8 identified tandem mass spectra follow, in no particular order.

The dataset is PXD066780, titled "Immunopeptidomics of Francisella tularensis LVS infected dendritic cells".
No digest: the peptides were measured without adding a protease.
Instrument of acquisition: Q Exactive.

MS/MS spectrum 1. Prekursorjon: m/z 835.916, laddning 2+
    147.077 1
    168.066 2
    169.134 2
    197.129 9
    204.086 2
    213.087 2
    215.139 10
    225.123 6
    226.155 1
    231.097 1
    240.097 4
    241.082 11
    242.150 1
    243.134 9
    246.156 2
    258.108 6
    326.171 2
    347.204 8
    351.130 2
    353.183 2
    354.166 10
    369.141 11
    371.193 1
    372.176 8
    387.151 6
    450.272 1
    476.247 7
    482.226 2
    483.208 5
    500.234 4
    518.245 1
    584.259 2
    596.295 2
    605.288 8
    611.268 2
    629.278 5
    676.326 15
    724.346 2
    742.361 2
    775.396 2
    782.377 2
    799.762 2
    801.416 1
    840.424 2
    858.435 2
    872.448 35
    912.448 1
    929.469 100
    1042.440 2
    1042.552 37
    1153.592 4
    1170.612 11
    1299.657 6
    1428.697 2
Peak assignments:
246.156  y2
347.204  y3
476.247  y4
605.288  y5
676.326  y6
775.396  y7
872.448  y8
929.469  y9
1042.552  y10
1170.612  y11
1299.657  y12
1428.697  y13
243.134  b2
372.176  b3
629.278  b5
742.361  b6
912.448  y9-NH3
1153.592  y11-NH3
225.123  b2-H2O
354.166  b3-H2O
483.208  b4-H2O
611.268  b5-H2O
724.346  b6-H2O
215.139  a2
169.134  int. PV-CO
197.129  int. PV
213.087  int. ET-H2O
231.097  int. ET
240.097  int. EQ-H2O
242.150  int. QL
258.108  int. EQ
353.183  int. EQL-H2O
369.141  int. EEQ-H2O
371.193  int. EQL
387.151  int. EEQ
500.234  int. LEEQ
Peptide matches:
  ELEEQLGPVAEETRA (almost certain, 99%)
Calculated mass: 1669.8159 Da

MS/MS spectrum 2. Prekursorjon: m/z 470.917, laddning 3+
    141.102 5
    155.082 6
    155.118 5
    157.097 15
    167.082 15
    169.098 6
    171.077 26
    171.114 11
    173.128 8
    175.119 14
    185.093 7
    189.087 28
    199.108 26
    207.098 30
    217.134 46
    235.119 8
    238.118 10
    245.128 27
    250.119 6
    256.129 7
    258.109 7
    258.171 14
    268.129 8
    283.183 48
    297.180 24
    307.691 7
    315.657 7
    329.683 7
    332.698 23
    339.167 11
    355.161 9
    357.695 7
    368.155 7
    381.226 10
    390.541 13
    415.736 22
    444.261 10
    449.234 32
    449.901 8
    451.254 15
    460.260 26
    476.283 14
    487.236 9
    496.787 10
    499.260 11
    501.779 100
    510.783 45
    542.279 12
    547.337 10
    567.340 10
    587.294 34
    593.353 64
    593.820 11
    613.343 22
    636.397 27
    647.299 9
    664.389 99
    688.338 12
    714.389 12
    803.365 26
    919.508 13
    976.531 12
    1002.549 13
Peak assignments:
207.098  y2
593.353  b5
297.180  b5++
664.389  b6
332.698  b6++
381.226  b7++
919.508  b9
460.260  b9++
510.783  b10++
189.087  y2-H2O
415.736  b8-H2O++
451.254  b9-H2O++
1002.549  b10-H2O
501.779  b10-H2O++
593.820  b12-H2O++
173.128  a2
636.397  a6
141.102  int. AP-CO
157.097  int. PS-CO
167.082  int. PS-H2O
169.098  int. AP
171.114  int. TP-CO
185.093  int. PS
199.108  int. TP
238.118  int. APS-H2O
256.129  int. APS
Peptide matches:
  VTRVHAPSATPSTS (highly likely, 90%)
Calculated mass: 1409.7263 Da

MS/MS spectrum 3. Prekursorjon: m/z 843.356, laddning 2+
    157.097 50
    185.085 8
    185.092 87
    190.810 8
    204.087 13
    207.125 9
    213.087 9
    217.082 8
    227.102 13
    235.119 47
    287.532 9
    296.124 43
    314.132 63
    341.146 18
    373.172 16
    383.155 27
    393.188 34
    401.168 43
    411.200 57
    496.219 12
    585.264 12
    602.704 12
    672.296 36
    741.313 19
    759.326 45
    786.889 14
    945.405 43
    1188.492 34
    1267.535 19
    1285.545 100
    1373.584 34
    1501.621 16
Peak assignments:
411.200  y4
585.264  y6
672.296  y7
759.326  y8
945.405  y9
1285.545  y12
1501.621  y14
185.092  b2
314.132  b3
401.168  b4
1188.492  b11
393.188  y4-H2O
1267.535  y12-H2O
296.124  b3-H2O
383.155  b4-H2O
157.097  a2
373.172  a4
207.125  int. PH-CO
213.087  int. PD
217.082  int. ES
227.102  int. PE
235.119  int. PH
341.146  int. PDQ
Peptide matches:
  SPESPDQWSSSSPHSA (almost certain, 99%)
Calculated mass: 1684.6965 Da

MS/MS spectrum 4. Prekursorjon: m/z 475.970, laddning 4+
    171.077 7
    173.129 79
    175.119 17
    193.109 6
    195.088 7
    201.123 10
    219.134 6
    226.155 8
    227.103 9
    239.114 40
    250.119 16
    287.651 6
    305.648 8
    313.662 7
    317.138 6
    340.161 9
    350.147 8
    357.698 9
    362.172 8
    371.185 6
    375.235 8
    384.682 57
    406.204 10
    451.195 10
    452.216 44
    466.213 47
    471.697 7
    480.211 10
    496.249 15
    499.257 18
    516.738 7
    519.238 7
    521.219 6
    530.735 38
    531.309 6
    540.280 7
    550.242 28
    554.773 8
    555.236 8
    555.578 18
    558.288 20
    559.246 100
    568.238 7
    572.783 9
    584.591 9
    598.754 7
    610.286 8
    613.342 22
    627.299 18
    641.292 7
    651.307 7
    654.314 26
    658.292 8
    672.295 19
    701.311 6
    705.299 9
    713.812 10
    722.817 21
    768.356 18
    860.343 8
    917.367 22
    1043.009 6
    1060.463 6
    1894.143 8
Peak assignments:
219.134  y2
558.288  y5
201.123  b2
654.314  b5
768.356  b6
384.682  b6++
466.213  b7++
1060.463  b8
530.735  b8++
559.246  b9++
672.295  b11++
722.817  b12++
540.280  y5-H2O
550.242  b9-H2O++
713.812  b12-H2O++
173.129  a2
227.103  int. PE
239.114  int. TH
317.138  int. C[Carbamidomethyl]R
340.161  int. THT
568.238  int. C[Carbamidomethyl]RHN
Peptide matches:
  TVC[Carbamidomethyl]RHNYEGPETHTSL (almost certain, 99%)
Calculated mass: 1899.8534 Da

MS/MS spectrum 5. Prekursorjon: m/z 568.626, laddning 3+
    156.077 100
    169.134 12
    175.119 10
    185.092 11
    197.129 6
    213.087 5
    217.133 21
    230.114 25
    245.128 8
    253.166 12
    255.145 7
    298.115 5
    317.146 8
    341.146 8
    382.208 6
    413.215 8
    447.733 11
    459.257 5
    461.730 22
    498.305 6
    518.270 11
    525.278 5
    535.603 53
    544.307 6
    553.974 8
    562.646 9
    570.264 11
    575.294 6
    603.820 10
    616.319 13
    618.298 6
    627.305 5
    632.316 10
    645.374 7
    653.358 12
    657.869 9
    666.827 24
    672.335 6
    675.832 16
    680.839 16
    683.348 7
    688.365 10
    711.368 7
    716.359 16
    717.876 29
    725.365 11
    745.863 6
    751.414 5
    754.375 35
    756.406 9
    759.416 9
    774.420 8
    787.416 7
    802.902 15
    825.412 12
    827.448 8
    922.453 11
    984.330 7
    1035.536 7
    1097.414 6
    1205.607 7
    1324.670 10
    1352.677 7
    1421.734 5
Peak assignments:
156.077  y1
255.145  y2
570.264  y5
683.348  y6
616.319  y11++
680.839  y12++
754.375  y13++
802.902  y14++
535.603  y14+++
197.129  b2
787.416  b7
725.365  b13++
745.863  y13-NH3++
716.359  b13-H2O++
169.134  a2
759.416  a7
Peptide matches:
  VPFETRGPHINNSVH (almost certain, 99%)
Calculated mass: 1702.8540 Da

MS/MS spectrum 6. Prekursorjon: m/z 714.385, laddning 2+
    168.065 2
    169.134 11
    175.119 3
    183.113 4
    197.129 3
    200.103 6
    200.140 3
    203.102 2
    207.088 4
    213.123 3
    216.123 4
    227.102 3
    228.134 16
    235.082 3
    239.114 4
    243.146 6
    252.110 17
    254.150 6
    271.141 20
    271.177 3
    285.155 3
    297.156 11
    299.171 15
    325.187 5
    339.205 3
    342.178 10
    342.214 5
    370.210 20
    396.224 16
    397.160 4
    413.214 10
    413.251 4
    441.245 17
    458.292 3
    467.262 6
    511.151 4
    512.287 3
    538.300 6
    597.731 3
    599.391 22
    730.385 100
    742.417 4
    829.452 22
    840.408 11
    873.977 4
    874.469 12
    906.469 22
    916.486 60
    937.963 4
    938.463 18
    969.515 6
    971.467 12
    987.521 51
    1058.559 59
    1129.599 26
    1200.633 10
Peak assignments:
175.119  y1
730.385  y7
829.452  y8
916.486  y9
987.521  y10
1058.559  y11
1129.599  y12
1200.633  y13
228.134  b3
299.171  b4
370.210  b5
441.245  b6
512.287  b7
969.515  y10-H2O
200.140  a3
271.177  a4
342.214  a5
413.251  a6
169.134  int. VP-CO
197.129  int. VP
200.103  int. AQ
285.155  int. AAAA
297.156  int. PAQ
396.224  int. VPAQ
Peptide matches:
  GAVAAAASVPAQSTAR (almost certain, 99%)
Calculated mass: 1426.7528 Da

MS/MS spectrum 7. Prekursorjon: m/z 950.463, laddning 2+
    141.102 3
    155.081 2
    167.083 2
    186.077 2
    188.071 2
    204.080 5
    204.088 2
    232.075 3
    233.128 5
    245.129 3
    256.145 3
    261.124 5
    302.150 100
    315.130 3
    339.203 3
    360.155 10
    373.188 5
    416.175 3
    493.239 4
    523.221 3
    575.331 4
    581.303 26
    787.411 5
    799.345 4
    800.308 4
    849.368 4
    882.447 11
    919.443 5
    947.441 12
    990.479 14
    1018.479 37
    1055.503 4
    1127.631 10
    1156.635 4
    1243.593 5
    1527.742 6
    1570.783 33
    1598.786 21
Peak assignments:
302.150  y2
373.188  y3
882.447  y9
232.075  b2
947.441  b8
1018.479  b9
1243.593  b12
1527.742  b15
1598.786  b16
204.080  a2
919.443  a8
990.479  a9
1570.783  a16
155.081  int. PG
339.203  int. PGAL
Peptide matches:
  C[Carbamidomethyl]APDTRFVAPGALGNAPW (highly likely, 90%)
Calculated mass: 1898.9098 Da

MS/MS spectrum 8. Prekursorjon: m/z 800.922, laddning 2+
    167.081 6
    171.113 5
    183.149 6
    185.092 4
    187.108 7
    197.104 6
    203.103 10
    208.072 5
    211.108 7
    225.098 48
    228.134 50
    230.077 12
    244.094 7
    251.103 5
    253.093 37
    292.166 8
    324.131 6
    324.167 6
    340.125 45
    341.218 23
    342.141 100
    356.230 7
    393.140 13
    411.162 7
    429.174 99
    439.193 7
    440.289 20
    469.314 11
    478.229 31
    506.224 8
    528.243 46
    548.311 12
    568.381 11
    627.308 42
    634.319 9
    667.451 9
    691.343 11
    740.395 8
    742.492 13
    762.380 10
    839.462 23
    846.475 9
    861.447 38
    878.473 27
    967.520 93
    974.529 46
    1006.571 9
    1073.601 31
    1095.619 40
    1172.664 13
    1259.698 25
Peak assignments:
342.141  y3
429.174  y4
528.243  y5
627.308  y6
740.395  y7
839.462  y8
967.520  y10
1095.619  y11
548.311  y11++
228.134  b2
506.224  b4
634.319  b5
691.343  b6
762.380  b7
861.447  b8
974.529  b9
1073.601  b10
1172.664  b11
1259.698  b12
324.131  y3-H2O
411.162  y4-H2O
211.108  b2-NH3
478.229  a4
171.113  int. AV
187.108  int. VS
197.104  int. SH-CO
225.098  int. SH
230.077  int. ND
253.093  int. HD
292.166  int. YK
324.167  int. VSH
340.125  int. SHD
341.218  int. GAVI
356.230  int. KGAV
393.140  int. NDY
439.193  int. VSHD
Peptide matches:
  INDYKGAVIVVSHDA (almost certain, 99%)
Calculated mass: 1599.8257 Da